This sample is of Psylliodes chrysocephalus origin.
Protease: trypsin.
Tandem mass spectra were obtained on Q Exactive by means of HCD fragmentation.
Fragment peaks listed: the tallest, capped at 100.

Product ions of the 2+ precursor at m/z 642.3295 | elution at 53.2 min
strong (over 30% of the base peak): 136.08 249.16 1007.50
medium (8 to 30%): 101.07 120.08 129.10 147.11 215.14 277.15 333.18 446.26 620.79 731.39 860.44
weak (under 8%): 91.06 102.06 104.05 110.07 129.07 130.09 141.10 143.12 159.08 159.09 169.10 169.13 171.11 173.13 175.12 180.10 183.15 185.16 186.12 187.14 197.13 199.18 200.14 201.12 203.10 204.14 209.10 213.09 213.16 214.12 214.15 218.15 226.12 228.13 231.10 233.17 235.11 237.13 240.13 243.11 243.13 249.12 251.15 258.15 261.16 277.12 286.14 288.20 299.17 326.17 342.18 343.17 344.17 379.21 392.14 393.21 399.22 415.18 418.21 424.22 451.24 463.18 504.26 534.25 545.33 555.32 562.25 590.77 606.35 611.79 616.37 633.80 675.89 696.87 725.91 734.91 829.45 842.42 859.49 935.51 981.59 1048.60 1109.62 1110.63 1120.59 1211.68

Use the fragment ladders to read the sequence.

Taking the precursor at m/z 642.3295 with its charge of 2+, we get a neutral mass of 1282.644 Da.

y series from the C-terminal end, starting value H2O + H+ (19.018):
y1 147.11: +128.09 = K
y? 333.18: +186.07 = a gap that could be W, or A + D, or E + G
y? 446.26: +113.08 = L/I
y? 545.33: +99.07 = V
y? 616.37: +71.04 = A
y? 731.39: +115.02 = D
y? 860.44: +129.05 = E
y? 1007.50: +147.06 = F
y? 1120.59: +113.09 = L/I
Between the last y ion and the whole peptide (MH+): 163.06 = Y

We read the b series from the N-terminus, starting from a proton (1.007):
b2 277.15: +276.14 = a gap that could be L/I + Y
b3 424.22: +147.07 = F

Sequence with mass gaps: YLFEDAVL[186.07 Da]K. L is written for L/I.

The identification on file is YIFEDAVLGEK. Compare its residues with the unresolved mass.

186.07 = GE (calculated 186.064)
The whole peptide comes to 1282.645 Da, against 1282.644 measured.

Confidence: 99%
Ions assigned: y1 = 147.11; y3 = 333.18; y4 = 446.26; y5 = 545.33; y6 = 616.37; y7 = 731.39; y8 = 860.44; y9 = 1007.50; y9^2+ = 504.26; y10 = 1120.59; b2 = 277.15; b3 = 424.22; y1-H2O = 129.10; y1-NH3 = 130.09; y2-H2O = 258.15; y8-H2O = 842.42; a2 = 249.16; int. AV-CO = 143.12; int. AV = 171.11; int. VL-CO = 185.16; int. VL = 213.16; int. IF-CO = 233.17; int. FE-CO = 249.12; int. IF = 261.16; int. FE = 277.12; int. DAV = 286.14; int. FED = 392.14; int. DAVL = 399.22; int. EDAV = 415.18; int. FEDA = 463.18; immonium E = 102.06; immonium F = 120.08; immonium Y = 136.08